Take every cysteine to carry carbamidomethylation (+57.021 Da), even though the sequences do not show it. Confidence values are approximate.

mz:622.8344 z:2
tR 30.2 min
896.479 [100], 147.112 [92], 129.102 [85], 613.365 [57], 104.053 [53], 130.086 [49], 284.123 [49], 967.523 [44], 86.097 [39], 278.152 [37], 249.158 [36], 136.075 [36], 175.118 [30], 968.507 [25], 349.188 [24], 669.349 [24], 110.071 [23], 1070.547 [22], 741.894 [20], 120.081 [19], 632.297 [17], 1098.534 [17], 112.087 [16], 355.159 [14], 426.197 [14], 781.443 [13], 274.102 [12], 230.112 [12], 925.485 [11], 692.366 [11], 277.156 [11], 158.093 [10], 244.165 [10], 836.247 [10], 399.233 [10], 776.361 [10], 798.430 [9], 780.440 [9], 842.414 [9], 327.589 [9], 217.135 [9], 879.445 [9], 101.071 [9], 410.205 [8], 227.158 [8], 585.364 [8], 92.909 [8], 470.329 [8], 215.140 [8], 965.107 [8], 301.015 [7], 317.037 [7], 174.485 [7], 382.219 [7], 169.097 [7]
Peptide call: RIETIPADAMK (near certain)
Elemental formula: C53H93N15O17S
Monoisotopic mass: 1243.6595 Da
Explained intensity: 60%
Bonds covered: 5 of 10
Explained peaks: b8 (896.48), y1 (147.11), y1-H2O (129.10), b5 (613.37), imm(M) (104.05), y1-NH3 (130.09), int. PAD (284.12), b9 (967.52), imm(L/I) (86.10), y2 (278.15), y3 (349.19), y10-H2O (1070.55), y6 (632.30), imm(R-NH3) (112.09), int. PADA (355.16), b3 (399.23), b8-NH3 (879.45), a5 (585.36), int. PA (169.10)

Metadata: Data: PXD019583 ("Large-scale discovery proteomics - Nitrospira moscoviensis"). The sample analysed here came from Nitrospira moscoviensis. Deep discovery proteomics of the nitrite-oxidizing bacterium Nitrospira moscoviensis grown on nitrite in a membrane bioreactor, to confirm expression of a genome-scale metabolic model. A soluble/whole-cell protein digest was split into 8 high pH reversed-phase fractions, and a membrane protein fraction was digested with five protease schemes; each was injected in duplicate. Cleavage enzyme: trypsin. Instrument used: Q Exactive.